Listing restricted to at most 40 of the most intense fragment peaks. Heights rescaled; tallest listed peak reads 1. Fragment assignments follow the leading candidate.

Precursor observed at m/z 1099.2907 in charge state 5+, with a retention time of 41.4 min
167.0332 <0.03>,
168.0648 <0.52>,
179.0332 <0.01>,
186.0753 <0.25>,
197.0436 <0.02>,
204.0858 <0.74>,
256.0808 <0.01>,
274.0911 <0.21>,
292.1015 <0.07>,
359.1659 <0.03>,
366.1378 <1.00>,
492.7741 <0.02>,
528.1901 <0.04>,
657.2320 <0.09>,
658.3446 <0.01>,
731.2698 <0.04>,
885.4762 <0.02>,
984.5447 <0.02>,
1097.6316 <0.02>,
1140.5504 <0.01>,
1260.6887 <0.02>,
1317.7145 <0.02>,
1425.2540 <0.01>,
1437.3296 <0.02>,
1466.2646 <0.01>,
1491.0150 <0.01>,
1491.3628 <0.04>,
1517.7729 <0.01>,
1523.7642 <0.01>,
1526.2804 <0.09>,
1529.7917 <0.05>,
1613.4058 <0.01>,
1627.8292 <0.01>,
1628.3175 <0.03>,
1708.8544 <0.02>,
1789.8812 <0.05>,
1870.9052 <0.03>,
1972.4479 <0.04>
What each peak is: b3 359.1659, b6 658.3446, b8 885.4762, b9 984.5447, b9++ 492.7741, b10 1097.6316, b11 1260.6887, b12 1317.7145, b14 1529.7917, HexNAc-2H2O oxonium 168.0648, HexNAc-H2O oxonium 186.0753, HexNAc oxonium 204.0858, NeuAc-H2O oxonium 274.0911, NeuAc oxonium 292.1015, HexHexNAc oxonium 366.1378, Hex2HexNAc oxonium 528.1901, HexHexNAcNeuAc oxonium 657.2320, Y1++ 1526.2804, Y2++ 1627.8292, Y3++ 1708.8544, Y4++ 1789.8812, Y5++ 1870.9052, Y2++ isotope 1628.3175
Candidate sequences:
  RSDSVILNVLYGPDAPTISPLN(+2643.94)TSYR: highly likely, 90%
Mods: an N-glycan of composition HexNAc6Hex7NeuAc1 on N22
Calculated mass: 5491.4181 Da
Precursor error: -0.2 ppm
Intensity explained: 92%
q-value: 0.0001
Observed mass: 5491.417 Da
Stretches of unproven order: R1-D3, S4-I6, L7-N8, P13-D14, A15-R26

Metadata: The sample was digested using trypsin. Which fragmentation method? HCD.